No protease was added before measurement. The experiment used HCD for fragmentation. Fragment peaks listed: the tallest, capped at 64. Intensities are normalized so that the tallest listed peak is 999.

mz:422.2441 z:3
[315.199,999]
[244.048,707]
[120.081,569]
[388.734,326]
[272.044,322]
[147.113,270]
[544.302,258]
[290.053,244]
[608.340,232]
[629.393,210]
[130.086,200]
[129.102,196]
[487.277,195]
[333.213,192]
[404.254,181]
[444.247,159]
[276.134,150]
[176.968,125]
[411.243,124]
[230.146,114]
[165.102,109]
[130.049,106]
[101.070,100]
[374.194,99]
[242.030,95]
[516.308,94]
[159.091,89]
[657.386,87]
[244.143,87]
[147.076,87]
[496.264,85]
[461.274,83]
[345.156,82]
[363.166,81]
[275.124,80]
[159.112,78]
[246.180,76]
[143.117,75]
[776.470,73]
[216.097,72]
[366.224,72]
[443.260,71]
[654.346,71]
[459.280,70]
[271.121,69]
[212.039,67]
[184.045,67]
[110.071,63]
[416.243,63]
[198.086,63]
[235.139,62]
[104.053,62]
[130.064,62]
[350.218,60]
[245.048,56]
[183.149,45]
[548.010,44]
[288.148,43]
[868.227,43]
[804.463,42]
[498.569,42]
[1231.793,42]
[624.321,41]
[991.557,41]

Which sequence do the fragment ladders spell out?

Given a precursor m/z of 422.2441 and a charge of 3+, the neutral mass equals 1263.710 Da.

The y ladder begins at 19.018 (water plus a proton) and is read from the C-terminus:
y1 147.113: +128.095 = K
y2 246.180: +99.067 = V
y3 333.213: +87.033 = S
y4 461.274: +128.061 = Q
y5 608.340: +147.066 = F
From the final y ion to the full peptide (MH+): 656.38 = an unresolved gap

b series, reading in from the N-terminus, initial value a proton (1.007):
b2 288.148: +287.141 = possibly M + R, or T + W (order not shown)
b3 416.243: +128.095 = K
b4 487.277: +71.034 = A
b5 544.302: +57.025 = G
b6 657.386: +113.084 = L/I
b7 804.463: +147.077 = F

So far the sequence reads {287.141}KAGLFQSVK, with masses in place of the unread parts. I and L are not distinguished.

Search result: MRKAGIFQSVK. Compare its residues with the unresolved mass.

- MR: calculated 287.142, observed 287.141
Peptide mass: 1263.712 Da (calculated).

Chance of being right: 99%
Peak annotations: 147.113 -> y1+, 246.180 -> y2+, 333.213 -> y3+, 461.274 -> y4+, 608.340 -> y5+, 288.148 -> b2+, 416.243 -> b3+, 487.277 -> b4+, 244.143 -> b4++, 544.302 -> b5+, 657.386 -> b6+, 804.463 -> b7+, 129.102 -> y1-H2O+, 130.086 -> y1-NH3+, 315.199 -> y3-H2O+, 443.260 -> y4-H2O+, 444.247 -> y4-NH3+, 271.121 -> b2-NH3+, 235.139 -> b4-H2O++, 516.308 -> a5+, 629.393 -> a6+, 198.086 -> QS-H2O internal, 216.097 -> QS internal, 276.134 -> FQ internal, 345.156 -> FQS-H2O internal, 363.166 -> FQS internal, 101.070 -> immonium Q, 104.053 -> immonium M, 120.081 -> immonium F